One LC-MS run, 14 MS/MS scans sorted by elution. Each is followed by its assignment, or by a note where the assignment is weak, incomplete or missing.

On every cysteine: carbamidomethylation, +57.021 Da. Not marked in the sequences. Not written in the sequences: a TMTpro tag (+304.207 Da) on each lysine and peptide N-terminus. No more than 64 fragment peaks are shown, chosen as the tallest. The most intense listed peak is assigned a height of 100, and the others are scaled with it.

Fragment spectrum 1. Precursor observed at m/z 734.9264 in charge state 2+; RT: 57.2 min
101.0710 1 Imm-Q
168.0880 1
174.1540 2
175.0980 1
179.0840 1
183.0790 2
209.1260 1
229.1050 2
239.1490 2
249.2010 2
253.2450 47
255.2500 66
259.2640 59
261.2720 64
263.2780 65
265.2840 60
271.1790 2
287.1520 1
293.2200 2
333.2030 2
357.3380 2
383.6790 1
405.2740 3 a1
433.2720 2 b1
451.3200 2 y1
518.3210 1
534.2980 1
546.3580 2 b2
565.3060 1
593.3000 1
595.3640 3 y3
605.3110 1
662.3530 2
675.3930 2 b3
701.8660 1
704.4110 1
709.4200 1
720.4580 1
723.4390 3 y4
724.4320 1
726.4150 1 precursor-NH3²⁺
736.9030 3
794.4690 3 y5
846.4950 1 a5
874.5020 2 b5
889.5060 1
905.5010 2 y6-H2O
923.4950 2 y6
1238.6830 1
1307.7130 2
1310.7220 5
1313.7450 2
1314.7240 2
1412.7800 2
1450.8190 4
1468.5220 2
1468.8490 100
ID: QIEAQGSK (good, 90%)
Monoisotopic mass: 1467.8542 Da
Precursor mass error: -10.9 ppm
Taxon: Cricetulus griseus

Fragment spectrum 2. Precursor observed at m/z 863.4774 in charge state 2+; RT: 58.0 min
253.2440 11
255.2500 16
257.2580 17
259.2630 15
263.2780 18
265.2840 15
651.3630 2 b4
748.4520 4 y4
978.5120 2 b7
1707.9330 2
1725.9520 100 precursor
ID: STASPTEPAEK (tentative, 60%)

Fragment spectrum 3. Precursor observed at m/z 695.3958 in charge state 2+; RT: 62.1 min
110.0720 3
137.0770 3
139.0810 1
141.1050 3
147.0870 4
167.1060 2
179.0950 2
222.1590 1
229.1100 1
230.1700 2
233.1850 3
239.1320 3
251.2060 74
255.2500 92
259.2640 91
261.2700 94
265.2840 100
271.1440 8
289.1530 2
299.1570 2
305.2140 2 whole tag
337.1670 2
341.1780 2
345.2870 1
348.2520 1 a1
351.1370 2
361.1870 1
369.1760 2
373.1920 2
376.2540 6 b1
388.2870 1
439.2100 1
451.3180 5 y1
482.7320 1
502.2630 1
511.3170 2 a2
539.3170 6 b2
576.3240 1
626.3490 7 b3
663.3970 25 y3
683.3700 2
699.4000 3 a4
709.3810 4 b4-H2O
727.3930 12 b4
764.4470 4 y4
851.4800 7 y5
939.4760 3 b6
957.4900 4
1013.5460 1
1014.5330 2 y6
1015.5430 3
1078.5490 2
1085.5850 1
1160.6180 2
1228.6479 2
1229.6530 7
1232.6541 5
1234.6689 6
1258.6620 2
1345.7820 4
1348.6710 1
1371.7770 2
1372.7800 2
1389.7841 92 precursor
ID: AYSTPDK (good, 90%)
Monoisotopic mass: 1388.7797 Da
Precursor mass error: -1.9 ppm
Taxon: Cricetulus griseus

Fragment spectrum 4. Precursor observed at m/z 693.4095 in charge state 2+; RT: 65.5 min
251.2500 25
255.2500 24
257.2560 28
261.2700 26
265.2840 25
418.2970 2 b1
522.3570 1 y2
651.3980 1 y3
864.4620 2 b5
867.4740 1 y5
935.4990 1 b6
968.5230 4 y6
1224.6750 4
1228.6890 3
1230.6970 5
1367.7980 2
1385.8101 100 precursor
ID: ITSEEAK (good, 90%)
Monoisotopic mass: 1384.8059 Da
Precursor mass error: -1.0 ppm

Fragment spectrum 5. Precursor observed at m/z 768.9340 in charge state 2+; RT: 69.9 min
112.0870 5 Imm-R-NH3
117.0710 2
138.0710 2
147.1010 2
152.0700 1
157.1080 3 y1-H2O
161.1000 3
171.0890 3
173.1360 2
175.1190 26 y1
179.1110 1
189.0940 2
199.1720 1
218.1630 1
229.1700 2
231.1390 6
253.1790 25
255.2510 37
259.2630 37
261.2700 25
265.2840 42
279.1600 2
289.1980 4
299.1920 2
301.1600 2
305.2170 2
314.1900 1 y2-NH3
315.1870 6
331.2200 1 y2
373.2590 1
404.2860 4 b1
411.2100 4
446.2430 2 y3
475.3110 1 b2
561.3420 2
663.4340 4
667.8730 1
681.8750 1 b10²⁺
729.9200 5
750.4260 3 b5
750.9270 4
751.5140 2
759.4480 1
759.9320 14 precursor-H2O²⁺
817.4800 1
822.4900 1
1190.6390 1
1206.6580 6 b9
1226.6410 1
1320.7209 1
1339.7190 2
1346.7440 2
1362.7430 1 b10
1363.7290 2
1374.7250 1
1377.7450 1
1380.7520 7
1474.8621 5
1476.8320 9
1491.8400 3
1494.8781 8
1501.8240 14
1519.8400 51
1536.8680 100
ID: VASSTLLDDRR (good, 90%)
Monoisotopic mass: 1535.8592 Da
Precursor mass error: -3.7 ppm

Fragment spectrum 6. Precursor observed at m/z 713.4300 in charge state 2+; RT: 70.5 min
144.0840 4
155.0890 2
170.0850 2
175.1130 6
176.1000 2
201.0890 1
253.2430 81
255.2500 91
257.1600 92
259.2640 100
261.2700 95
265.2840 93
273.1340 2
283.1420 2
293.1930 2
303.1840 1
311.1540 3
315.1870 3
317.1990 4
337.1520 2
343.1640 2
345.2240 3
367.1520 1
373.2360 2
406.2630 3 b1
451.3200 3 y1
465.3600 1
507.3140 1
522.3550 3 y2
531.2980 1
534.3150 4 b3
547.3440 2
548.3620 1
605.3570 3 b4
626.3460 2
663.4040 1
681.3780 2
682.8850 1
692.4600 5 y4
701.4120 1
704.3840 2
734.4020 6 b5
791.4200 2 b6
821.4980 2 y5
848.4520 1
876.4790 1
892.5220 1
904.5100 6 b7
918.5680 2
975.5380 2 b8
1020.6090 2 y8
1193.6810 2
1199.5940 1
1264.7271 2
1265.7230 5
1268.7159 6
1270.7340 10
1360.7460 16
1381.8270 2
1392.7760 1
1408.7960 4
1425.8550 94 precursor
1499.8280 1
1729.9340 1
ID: TGAAEGLAK (good, 90%)
Monoisotopic mass: 1424.8484 Da
Precursor mass error: -2.1 ppm

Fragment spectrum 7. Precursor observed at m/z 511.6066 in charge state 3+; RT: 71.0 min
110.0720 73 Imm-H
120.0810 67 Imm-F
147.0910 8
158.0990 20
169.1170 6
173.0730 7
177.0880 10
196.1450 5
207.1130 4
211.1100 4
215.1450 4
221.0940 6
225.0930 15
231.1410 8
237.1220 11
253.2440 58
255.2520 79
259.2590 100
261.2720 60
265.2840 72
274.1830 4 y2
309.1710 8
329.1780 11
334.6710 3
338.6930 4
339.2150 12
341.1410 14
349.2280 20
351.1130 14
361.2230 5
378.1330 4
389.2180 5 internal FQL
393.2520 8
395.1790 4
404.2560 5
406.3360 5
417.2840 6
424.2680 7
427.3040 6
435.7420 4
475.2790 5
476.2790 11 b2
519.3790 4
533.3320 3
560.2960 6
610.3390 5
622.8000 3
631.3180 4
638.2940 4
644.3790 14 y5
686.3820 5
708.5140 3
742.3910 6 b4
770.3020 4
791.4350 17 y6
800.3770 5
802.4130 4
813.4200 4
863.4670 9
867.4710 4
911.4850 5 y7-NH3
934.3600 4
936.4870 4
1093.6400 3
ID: GNEHFQLEVR (fair, 80%)

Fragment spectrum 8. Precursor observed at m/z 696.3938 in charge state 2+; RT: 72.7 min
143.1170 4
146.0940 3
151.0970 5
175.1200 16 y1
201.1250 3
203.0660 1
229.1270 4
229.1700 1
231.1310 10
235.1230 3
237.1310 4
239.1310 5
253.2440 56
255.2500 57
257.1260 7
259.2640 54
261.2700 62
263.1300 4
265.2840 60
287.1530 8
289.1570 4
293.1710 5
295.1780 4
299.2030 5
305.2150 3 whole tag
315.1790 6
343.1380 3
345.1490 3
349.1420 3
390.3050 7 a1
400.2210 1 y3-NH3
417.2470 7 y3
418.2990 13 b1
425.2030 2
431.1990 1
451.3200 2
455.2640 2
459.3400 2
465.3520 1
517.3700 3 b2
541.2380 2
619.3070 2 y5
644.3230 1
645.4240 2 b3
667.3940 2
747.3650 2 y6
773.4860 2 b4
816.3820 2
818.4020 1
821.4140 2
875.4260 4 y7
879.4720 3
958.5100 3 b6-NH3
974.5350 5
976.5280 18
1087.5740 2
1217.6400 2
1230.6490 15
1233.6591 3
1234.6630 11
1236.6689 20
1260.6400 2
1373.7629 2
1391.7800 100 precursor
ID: IVQQSDLER (good, 90%)
Monoisotopic mass: 1390.7741 Da
Precursor mass error: -0.7 ppm

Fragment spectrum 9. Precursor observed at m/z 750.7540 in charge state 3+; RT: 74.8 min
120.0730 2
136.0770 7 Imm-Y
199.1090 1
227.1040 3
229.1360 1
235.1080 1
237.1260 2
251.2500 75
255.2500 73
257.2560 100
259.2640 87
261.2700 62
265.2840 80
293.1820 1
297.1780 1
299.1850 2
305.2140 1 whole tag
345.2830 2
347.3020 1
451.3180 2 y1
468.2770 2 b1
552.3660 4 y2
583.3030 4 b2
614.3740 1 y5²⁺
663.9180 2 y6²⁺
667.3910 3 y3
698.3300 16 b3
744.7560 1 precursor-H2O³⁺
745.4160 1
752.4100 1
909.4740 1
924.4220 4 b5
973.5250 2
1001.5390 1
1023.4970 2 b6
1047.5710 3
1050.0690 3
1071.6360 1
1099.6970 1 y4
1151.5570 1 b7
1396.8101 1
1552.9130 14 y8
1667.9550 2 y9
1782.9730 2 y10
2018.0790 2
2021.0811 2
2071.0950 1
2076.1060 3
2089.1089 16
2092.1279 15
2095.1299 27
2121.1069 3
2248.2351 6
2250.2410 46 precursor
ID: YDDPEVQKDTK (good, 90%)
Monoisotopic mass: 2249.2361 Da
Precursor mass error: +1.8 ppm

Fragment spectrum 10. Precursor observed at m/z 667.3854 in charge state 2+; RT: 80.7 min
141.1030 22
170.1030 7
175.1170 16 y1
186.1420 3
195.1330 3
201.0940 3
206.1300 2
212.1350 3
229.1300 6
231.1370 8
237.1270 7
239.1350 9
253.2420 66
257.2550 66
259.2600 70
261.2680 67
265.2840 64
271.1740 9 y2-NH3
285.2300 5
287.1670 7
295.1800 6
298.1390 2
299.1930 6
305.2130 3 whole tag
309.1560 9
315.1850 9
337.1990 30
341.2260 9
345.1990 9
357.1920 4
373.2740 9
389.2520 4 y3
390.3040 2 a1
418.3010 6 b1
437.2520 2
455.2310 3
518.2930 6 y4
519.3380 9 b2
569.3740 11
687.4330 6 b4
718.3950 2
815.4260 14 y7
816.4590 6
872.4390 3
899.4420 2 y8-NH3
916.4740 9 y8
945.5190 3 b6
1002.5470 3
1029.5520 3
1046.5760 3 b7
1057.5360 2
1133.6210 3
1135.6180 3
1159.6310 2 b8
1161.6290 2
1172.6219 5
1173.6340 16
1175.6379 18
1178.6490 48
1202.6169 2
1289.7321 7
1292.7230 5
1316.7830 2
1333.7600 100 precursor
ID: LTPAEETLR (good, 90%)
Monoisotopic mass: 1332.7574 Da
Precursor mass error: -0.8 ppm
Taxon: Cricetulus griseus

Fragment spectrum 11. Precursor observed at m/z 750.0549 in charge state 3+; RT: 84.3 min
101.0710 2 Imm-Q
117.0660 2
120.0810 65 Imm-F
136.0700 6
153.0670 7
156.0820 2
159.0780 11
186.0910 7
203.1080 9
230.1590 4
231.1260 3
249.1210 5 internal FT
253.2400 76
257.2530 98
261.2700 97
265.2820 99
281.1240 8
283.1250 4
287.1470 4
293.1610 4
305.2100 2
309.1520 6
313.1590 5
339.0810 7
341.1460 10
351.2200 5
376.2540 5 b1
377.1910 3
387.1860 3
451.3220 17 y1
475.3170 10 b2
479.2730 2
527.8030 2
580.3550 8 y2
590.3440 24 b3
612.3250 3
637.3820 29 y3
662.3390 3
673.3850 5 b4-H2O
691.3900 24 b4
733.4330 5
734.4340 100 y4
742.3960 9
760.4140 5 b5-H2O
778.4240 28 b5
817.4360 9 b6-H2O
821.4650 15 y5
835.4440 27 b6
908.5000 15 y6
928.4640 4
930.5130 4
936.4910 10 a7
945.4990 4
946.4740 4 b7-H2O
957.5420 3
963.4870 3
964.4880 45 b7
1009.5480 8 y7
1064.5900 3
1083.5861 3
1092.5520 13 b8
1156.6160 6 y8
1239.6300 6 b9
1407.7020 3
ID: AVDTSGEQFTSSPGEK (firm, 99%)
Monoisotopic mass: 2247.1516 Da
Precursor mass error: -3.9 ppm

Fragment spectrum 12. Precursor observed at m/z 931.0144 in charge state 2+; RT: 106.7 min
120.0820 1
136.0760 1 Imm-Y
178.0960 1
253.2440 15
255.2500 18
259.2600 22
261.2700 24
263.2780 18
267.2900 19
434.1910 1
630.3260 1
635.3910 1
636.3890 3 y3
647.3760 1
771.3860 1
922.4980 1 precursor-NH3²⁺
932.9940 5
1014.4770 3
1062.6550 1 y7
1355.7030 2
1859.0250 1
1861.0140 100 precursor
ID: SEDYVDIVQGK (tentative, 60%)

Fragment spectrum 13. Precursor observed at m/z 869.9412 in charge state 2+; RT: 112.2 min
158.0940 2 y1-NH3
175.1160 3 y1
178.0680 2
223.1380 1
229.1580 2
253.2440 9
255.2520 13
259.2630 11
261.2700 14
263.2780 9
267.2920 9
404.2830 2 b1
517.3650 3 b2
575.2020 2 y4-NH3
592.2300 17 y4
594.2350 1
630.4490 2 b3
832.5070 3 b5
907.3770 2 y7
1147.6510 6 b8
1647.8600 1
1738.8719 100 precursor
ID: VLISDSLDPCCR (firm, 99%)
Monoisotopic mass: 1737.8714 Da
Precursor mass error: -2.1 ppm
Taxon: Cricetulus griseus

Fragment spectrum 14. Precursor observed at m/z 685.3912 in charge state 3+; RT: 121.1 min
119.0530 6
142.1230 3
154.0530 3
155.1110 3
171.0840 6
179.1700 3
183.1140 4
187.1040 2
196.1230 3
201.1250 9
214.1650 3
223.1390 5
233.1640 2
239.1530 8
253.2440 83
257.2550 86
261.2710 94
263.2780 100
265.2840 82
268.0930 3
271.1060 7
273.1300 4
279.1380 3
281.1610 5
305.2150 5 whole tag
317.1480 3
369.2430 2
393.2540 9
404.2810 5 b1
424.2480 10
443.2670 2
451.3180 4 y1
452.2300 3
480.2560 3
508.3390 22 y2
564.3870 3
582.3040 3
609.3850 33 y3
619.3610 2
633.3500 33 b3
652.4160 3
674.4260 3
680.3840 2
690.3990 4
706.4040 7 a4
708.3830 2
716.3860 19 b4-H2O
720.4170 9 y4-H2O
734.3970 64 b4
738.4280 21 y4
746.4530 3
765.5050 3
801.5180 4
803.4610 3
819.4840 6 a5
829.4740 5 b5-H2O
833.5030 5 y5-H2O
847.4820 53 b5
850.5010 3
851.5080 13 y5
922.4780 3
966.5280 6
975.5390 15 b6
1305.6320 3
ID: VNDTIQIDLETGK (firm, 99%)
Monoisotopic mass: 2053.1552 Da
Precursor mass error: -1.7 ppm

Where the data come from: Organism: Cricetulus griseus. Experimental condition: run type: fraction series; strain: CHO-K1 GS; material: cells; extract: tryptic peptides, high pH reversed-phase fraction; fraction: fraction 2. The peptides come from proteins digested with trypsin. Mass spectrometer: timsTOF Pro.